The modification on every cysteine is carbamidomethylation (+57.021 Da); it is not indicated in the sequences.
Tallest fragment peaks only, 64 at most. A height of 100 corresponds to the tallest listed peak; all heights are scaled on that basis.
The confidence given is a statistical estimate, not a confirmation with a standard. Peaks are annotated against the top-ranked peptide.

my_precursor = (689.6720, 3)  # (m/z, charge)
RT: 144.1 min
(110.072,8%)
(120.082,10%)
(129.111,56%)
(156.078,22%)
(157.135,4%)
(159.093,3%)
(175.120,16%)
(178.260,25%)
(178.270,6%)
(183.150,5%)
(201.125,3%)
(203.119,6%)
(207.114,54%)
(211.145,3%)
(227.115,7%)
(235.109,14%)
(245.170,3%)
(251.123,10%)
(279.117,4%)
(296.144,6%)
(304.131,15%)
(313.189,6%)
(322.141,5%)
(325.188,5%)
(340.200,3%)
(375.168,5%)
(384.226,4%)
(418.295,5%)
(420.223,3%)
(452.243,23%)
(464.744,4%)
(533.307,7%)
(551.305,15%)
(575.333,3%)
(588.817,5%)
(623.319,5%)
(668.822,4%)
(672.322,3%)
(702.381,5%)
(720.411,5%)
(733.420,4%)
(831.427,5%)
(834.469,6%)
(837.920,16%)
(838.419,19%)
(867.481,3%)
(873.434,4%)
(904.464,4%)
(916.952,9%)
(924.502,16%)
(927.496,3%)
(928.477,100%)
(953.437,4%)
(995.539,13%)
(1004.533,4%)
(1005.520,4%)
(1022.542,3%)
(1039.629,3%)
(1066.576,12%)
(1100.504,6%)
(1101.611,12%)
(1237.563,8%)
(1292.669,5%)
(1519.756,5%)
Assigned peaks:
- 156.08: y1+ +H
- 227.12: y2+ +A
- 340.20: y3+ +L
- 623.32: y6+ +PAD
- 953.44: y9+ +DQS
- 1100.50: y10+ +F
- 1237.56: y11+ +H
- 837.92: y15++
- 873.43: y16++ +A
- 916.95: y17++ +S
- 235.11: b2+ +SF
- 322.14: b3+ +S
- 304.13: b3-H2O+
- 375.17: b4-H2O+
- 207.11: a2+
- 325.19: int(PIN)
- 575.33: int(PINLH)
- 110.07: Imm-H
- 120.08: Imm-F
- 838.42: y15++ isotope
Suggested sequence: SFSAPINLHFDQSPADLAH
Probability correct: 0.99
Mods: none
Chemical formula: C93H135N25O29
Share of listed intensity explained: 33%
Bonds covered: 10 of 18
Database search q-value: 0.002
From protein: Aminopeptidase N (pepN, Q2KAN3)
Protein's organism: Rhizobium etli
Observed mass: 2065.994 Da
Residues the ladder does not order: S1-F2, P5-L8, D11-S13, P14-D16

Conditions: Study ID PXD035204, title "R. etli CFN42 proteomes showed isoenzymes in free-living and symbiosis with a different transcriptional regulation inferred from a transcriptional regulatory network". The sample under study is from Rhizobium etli CFN 42. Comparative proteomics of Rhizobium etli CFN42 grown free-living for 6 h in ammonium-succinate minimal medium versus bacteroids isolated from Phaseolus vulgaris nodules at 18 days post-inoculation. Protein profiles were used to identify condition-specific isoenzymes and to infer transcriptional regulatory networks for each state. Sample details: strain: CFN42; material: bacteroids from root nodules; setting: symbiosis with Phaseolus vulgaris; time: 18 days post-inoculation. The proteins underwent trypsin digestion. Recorded with HCD fragmentation (instrument: LTQ).